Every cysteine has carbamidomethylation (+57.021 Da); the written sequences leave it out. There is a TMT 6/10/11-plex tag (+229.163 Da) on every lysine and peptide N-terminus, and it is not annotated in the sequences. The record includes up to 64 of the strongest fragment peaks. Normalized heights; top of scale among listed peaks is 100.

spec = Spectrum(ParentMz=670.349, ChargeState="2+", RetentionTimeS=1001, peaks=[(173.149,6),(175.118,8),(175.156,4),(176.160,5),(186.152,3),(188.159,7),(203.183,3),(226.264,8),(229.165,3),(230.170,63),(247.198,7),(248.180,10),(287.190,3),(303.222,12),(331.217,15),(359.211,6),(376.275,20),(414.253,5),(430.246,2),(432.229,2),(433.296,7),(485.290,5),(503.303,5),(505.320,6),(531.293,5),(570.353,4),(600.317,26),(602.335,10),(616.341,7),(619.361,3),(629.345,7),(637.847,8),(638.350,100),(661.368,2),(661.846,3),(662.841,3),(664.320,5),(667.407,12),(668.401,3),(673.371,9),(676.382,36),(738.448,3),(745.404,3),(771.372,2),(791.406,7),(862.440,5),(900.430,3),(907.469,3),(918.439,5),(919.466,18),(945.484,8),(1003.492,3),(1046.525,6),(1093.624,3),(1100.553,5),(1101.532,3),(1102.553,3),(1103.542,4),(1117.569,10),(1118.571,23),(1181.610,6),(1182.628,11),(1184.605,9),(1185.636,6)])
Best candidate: TM(ox)ADGNEK
Confidence in the match: secure, 99%
PTMs: oxidation on M2
Elemental formula: C49[13C]8H96N12[15N]2O20S
Explained intensity: 54%
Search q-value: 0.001
From protein: 14-3-3 protein eta (YWHAH, Q04917)
Protein's organism: Homo sapiens
Measured neutral mass: 1338.683 Da
Residues whose order the peaks leave open: none
Ions assigned: [(638.350, "p-CH4SO 2+"), (230.170, "intact tag"), (676.382, "y4"), (600.317, "b4-CH4SO"), (376.275, "y1"), (331.217, "b1"), (303.222, "a1"), (602.335, "y3-NH3"), (945.484, "y7-CH4SO"), (791.406, "y5"), (505.320, "y2"), (862.440, "y6"), (664.320, "b4"), (485.290, "b3-CH4SO"), (414.253, "b2-CH4SO"), (900.430, "b7-CH4SO"), (619.361, "y3")]

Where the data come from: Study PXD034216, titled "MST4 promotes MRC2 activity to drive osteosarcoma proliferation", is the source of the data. The analysed material came from Homo sapiens. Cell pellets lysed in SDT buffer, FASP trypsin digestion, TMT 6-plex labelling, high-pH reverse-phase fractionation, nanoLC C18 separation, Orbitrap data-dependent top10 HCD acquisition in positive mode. Sample conditions: strain: SaOS-2; material: osteosarcoma cells; tmt mix: MST4 overexpression and empty vector control, three replicates each. Proteins were proteolysed with trypsin. Setup: Orbitrap Fusion, HCD.